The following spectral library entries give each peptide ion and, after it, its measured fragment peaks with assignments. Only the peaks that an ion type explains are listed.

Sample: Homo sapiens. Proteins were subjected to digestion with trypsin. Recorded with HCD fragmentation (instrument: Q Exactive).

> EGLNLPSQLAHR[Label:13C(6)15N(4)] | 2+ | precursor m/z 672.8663
110.072;4% imm H | 169.060;4% b2-H2O | 171.112;2% internal GL | 185.127;14% y1 | 187.071;12% b2
200.139;15% internal LN-CO | 228.134;15% internal LN | 282.144;8% b3-H2O | 285.155;5% internal GLN | 300.154;5% b3
313.151;3% internal PSQ | 322.184;6% y2 | 393.221;7% y3 | 396.187;12% b4-H2O | 397.172;6% b4-NH3
409.728;8% y7(2+) | 414.197;9% b4 | 466.271;2% y8(2+) | 499.287;3% a5 | 506.308;5% y4
509.271;7% b5-H2O | 527.281;3% b5 | 634.362;3% y5 | 721.395;7% y6 | 818.449;100% y7
931.531;10% y8 | 1045.576;8% y9
Posterior probability: 0.99

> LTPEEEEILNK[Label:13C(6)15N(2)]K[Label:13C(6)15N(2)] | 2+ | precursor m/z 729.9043
137.116;48% y1-H2O | 155.126;23% y1 | 187.143;38% a2 | 215.138;27% b2 | 356.144;11% internal PEE
405.276;9% y3 | 518.364;12% y4 | 613.823;9% y10-H2O(2+) | 614.226;26% internal PEEEE | 622.837;100% y10(2+)
631.440;8% y5 | 1018.562;29% y8 | 1147.602;13% y9 | 1244.659;24% y10
Posterior probability: 0.99

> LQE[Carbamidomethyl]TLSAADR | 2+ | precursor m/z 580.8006
101.071;19% imm Q | 159.076;23% internal SA | 173.128;71% internal LS-CO | 175.119;54% y1 | 201.123;39% internal LS
225.123;31% b2-NH3 | 242.150;71% b2 | 258.108;10% internal AAD | 428.212;11% b3 | 432.219;13% y4
515.251;22% y9-H2O(2+) | 519.252;42% y5 | 632.335;22% y6 | 733.383;52% y7 | 901.436;11% y8-H2O
919.445;100% y8 | 1030.478;18% y9-NH3
Posterior probability: 0.90

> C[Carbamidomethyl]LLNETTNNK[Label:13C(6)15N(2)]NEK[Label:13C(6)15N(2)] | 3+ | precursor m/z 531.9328
102.055;28% imm E | 133.043;24% a1 | 137.116;53% y1-H2O | 155.128;19% y1 | 216.098;8% internal TN
228.134;9% internal LN | 244.092;12% internal NE | 246.127;100% a2 | 266.157;5% y2-H2O | 274.122;18% b2
398.211;9% y3 | 604.297;5% y10(2+) | 648.363;10% y5 | 652.331;9% y11-NH3(2+) | 863.451;14% y7
964.502;5% y8 | 965.504;5% y8 M+1
Posterior probability: 0.99